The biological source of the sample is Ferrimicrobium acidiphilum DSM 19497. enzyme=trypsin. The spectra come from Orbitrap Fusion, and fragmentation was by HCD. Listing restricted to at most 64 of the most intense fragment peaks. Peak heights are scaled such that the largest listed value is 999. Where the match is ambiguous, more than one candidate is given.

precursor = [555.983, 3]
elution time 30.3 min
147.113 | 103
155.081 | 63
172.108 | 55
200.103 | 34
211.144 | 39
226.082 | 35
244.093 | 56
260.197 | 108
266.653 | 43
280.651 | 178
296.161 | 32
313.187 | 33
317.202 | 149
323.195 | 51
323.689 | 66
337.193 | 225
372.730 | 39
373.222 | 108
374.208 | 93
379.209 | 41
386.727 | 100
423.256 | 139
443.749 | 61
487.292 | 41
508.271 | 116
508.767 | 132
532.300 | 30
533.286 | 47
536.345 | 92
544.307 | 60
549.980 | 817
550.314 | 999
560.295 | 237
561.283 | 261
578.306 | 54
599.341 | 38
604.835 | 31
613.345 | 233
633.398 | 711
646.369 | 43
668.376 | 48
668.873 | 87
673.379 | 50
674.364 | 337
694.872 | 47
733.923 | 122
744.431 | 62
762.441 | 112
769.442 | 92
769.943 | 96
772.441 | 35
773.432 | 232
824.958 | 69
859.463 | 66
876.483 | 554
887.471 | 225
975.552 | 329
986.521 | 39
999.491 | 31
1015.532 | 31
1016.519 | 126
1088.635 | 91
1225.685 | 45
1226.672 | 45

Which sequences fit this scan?
QALQHLVNEPLYLK, 99%

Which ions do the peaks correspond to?
550.314 [a5], 549.980 [p-H2O³⁺], 633.398 [y5], 876.483 [y7], 674.364 [b6-NH3], 975.552 [y8], 561.283 [b5-NH3], 560.295 [b5-H2O], 613.345 [y10²⁺], 773.432 [b7-NH3], 887.471 [b8-NH3], 337.193 [b6-H2O²⁺], 280.651 [b5-H2O²⁺], 317.202 [y5²⁺], 423.256 [y3], 508.767 [b9-NH3²⁺], 1016.519 [b9-NH3], 733.923 [y12²⁺], 508.271 [b9-H2O²⁺], 762.441 [y6], 260.197 [y2], 147.113 [y1], 386.727 [b7-H2O²⁺], 769.943 [y13²⁺+i], 374.208 [internal PLY], 536.345 [y4], 769.442 [y13²⁺], 1088.635 [y9], 668.873 [y11-NH3²⁺], 859.463 [y7-NH3], 744.431 [y6-H2O], 443.749 [b8-H2O²⁺], 244.093 [internal NE], 172.108 [a2], 578.306 [b5], 673.379 [b6-H2O], 668.376 [y11-H2O²⁺], 694.872 [b12-H2O²⁺], 1225.685 [y10], 379.209 [internal LQH], 487.292 [internal PLYL], 211.144 [internal PL], 226.082 [internal NE-H2O], 772.441 [b7-H2O], 200.103 [b2], 313.187 [b3], 296.161 [b3-NH3], 1015.532 [b9-H2O], 604.835 [y10-NH3²⁺]

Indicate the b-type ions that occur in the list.
b2, b3 and b5.